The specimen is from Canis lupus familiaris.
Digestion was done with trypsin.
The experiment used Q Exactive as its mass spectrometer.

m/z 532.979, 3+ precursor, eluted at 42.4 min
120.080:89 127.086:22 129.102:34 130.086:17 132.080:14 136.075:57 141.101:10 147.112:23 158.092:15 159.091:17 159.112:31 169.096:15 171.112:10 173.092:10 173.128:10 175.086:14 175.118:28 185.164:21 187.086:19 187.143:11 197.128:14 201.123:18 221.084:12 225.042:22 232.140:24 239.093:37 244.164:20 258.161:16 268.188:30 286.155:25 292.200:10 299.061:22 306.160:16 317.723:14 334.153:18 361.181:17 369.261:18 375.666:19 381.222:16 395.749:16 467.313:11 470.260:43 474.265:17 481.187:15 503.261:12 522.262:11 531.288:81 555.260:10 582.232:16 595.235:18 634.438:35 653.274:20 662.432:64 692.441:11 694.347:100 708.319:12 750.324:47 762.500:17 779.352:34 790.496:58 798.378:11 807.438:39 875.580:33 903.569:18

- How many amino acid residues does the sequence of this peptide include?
  Residues: 14.

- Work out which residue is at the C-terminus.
  Residue: arginine (R).

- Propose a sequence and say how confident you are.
  * LVRPPVQIYGIEGR	99%

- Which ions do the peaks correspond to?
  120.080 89 n/a
127.086 22 n/a
129.102 34 n/a
130.086 17 n/a
132.080 14 n/a
136.075 57 immonium Y
141.101 10 n/a
147.112 23 n/a
158.092 15 y1-NH3
159.091 17 n/a
159.112 31 n/a
169.096 15 n/a
171.112 10 n/a
173.092 10 n/a
173.128 10 n/a
175.086 14 n/a
175.118 28 y1
185.164 21 a2
187.086 19 n/a
187.143 11 n/a
197.128 14 n/a
201.123 18 n/a
221.084 12 n/a
225.042 22 n/a
232.140 24 y2
239.093 37 n/a
244.164 20 n/a
258.161 16 n/a
268.188 30 n/a
286.155 25 n/a
292.200 10 n/a
299.061 22 n/a
306.160 16 n/a
317.723 14 n/a
334.153 18 n/a
361.181 17 y3
369.261 18 b3
375.666 19 n/a
381.222 16 n/a
395.749 16 b7(2+)
467.313 11 n/a
470.260 43 n/a
474.265 17 y4
481.187 15 n/a
503.261 12 n/a
522.262 11 n/a
531.288 81 y5
555.260 10 n/a
582.232 16 n/a
595.235 18 n/a
634.438 35 a6
653.274 20 n/a
662.432 64 b6
692.441 11 n/a
694.347 100 y6
708.319 12 n/a
750.324 47 n/a
762.500 17 a7
779.352 34 n/a
790.496 58 b7
798.378 11 n/a
807.438 39 y7
875.580 33 a8
903.569 18 b8